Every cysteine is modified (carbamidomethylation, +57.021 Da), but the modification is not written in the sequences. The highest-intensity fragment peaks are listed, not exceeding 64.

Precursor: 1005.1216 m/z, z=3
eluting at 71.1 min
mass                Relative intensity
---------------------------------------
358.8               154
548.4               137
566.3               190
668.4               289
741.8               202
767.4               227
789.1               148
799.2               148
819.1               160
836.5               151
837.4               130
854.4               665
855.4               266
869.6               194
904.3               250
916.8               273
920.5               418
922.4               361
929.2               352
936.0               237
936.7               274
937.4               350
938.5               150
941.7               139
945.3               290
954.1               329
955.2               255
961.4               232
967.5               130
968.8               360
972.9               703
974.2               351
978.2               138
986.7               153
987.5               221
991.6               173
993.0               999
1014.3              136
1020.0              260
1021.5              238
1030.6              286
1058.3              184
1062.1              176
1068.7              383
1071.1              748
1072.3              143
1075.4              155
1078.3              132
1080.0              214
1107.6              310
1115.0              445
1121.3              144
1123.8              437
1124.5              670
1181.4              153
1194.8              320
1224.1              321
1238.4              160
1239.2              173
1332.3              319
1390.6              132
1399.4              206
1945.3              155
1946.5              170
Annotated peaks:
- y5, 566.3
- y7, 767.4
- y8-H2O, 836.5
- y8, 854.4
- y18-H2O²⁺, 936.0
- b18²⁺, 937.4
- y18²⁺, 945.3
- y9, 967.5
- b19²⁺, 972.9
- y10, 1068.7
- b21²⁺ or y21²⁺, 1080.0
- b22²⁺, 1123.8
- b11, 1124.5
- b24²⁺, 1224.1
- y12 or b12, 1238.4
Proposed peptides:
1. AYGM(+15.99)TSDLVGINSNYGDVATISNSCGTTK picked at isotope +1: less likely
2. AYGM(+15.99)TSDLVGINSN(+0.98)YGDVATISNSCGTTK: less likely
3. AYGM(+15.99)TSDLVGIN(+0.98)SNYGDVATISNSCGTTK: less likely
Source protein: Pectate lyase (BN1708_003736, A0A0G4LQQ2)

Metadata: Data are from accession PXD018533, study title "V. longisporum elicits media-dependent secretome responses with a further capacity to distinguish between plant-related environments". Organism: Verticillium longisporum. The sample: strain: Vl43; material: culture supernatant (exoproteome); medium: simulated xylem medium; time: 4 days in test medium after 4 days pre-culture. The peptides result from digestion with trypsin. MS2 spectra: CID, acquired on LTQ Orbitrap Velos. Low-resolution MS/MS; allow 0.5 m/z on fragment masses.